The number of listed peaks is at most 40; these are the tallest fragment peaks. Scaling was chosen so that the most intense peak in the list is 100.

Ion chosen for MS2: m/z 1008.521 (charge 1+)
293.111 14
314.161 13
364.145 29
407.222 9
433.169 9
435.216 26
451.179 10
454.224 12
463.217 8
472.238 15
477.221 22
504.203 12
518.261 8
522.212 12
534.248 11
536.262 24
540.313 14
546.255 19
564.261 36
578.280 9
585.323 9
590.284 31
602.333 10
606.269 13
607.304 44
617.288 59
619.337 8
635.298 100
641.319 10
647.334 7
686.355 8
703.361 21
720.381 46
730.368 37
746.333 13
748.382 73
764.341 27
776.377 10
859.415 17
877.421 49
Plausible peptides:
1) TGIYEALEL: near certain, 99%
PTMs: none
Intensity explained: 65%
Cleavages seen: 5 of 8
Order taken from the database: T1-Y4
Fragment assignments: 293.111 = internal YE, 364.145 = internal YEA, 407.222 = a4, 435.216 = b4, 463.217 = internal GIYE, 536.262 = a5, 546.255 = b5-H2O, 564.261 = b5, 607.304 = a6, 617.288 = b6-H2O, 635.298 = b6, 720.381 = a7, 730.368 = b7-H2O, 748.382 = b7, 859.415 = b8-H2O, 877.421 = b8

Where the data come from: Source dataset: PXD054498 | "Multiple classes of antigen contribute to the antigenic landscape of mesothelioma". Organism: Homo sapiens. Note that the peptides were measured with no protease digestion. Tandem mass spectra were obtained on Bruker Daltonics timsTOF series.